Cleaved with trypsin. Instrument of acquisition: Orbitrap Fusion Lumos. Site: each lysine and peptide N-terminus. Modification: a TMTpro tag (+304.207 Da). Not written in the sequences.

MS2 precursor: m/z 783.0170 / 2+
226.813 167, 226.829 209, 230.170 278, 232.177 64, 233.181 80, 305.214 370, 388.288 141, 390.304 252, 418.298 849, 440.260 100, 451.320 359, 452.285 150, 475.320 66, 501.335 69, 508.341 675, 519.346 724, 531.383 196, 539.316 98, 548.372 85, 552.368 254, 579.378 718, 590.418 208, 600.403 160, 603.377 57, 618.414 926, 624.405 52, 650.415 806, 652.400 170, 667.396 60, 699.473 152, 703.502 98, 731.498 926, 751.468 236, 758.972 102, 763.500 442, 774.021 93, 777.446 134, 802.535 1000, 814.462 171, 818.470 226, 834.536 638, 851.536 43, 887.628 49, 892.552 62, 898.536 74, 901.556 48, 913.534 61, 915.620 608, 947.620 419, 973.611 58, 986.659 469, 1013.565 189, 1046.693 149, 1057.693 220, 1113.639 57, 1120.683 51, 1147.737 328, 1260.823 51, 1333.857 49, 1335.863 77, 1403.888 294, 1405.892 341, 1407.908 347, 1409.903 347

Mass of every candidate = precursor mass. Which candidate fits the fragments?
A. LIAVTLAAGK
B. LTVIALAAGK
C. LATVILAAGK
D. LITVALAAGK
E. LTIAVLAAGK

Candidate B. b and y ions that find a matching peak: 12 for A, 17 for B, 11 for C, 14 for D and 13 for E.

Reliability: 0.99
Fragment ions:
- 305.214: intact tag
- 390.304: a1
- 418.298: b1
- 451.320: y1
- 501.335: b2-H2O
- 508.341: y2
- 519.346: b2
- 579.378: y3
- 590.418: a3
- 600.403: b3-H2O
- 618.414: b3
- 650.415: y4
- 703.502: a4
- 731.498: b4
- 763.500: y5
- 802.535: b5
- 834.536: y6
- 887.628: a6
- 915.620: b6
- 947.620: y7
- 986.659: b7
- 1046.693: y8
- 1057.693: b8
- 1147.737: y9
Probable second peptide in the scan: FSLVFDTK, 2+, precursor 782.97. Ions: b2 539.316, y2 552.368, b3 652.400, y3 667.396, b4 751.468, y4 814.462, b5 898.536, y5 913.534, b6 1013.565